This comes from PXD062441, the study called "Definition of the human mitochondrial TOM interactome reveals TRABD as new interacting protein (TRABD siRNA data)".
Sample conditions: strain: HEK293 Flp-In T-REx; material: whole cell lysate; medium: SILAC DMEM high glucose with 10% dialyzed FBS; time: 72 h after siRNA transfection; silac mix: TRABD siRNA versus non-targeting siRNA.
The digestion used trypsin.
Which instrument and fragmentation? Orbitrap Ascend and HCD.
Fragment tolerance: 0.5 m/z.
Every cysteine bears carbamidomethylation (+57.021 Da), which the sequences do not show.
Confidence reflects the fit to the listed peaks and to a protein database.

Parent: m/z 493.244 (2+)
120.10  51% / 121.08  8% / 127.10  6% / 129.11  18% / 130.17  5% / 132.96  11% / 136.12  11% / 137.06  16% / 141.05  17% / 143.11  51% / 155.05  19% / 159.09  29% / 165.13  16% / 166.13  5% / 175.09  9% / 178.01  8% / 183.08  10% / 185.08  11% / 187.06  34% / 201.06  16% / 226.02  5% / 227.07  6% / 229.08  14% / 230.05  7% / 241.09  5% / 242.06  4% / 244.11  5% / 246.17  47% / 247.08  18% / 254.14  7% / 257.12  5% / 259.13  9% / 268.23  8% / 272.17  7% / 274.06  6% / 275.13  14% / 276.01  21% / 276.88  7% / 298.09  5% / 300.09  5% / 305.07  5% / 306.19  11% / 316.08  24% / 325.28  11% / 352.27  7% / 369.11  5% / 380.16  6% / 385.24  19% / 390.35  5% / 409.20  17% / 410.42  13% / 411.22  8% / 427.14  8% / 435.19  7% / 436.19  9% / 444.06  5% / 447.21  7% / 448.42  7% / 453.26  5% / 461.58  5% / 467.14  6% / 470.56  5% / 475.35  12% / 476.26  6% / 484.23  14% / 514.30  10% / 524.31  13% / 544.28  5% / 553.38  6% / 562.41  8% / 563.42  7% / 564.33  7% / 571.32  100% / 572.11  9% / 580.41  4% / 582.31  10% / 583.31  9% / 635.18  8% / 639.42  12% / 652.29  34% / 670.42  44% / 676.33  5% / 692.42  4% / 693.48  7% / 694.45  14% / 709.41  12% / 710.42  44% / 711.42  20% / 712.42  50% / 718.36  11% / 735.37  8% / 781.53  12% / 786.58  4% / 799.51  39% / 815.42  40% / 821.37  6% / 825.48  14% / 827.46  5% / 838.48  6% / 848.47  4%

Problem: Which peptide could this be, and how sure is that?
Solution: GEEVGELSR(+10.01) [99%]

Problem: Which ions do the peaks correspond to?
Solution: y5 = 571.32; y6 = 670.42; y7 = 799.51; b2 = 187.06; a2 = 159.09; b3 = 316.08; y3 = 385.24; precursor-H2O++ = 484.23; y1 = 185.08; y4 = 514.30; y2 = 272.17; y2-H2O = 254.14; y5-H2O = 553.38; b3-H2O = 298.09

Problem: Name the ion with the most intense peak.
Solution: The signal at m/z 571.32 corresponds to y5, namely the last 5 residues (GELSR), charge 1+.

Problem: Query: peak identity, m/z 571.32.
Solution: m/z: 571.32 | Ion: y5 | Description: the last 5 residues (GELSR), charge 1+

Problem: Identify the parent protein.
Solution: 2',3'-cyclic-nucleotide 3'-phosphodiesterase (CNP, P09543), residues 361 to 369.

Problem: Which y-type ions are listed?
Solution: y1, y2, y3, y4, y5, y6 and y7.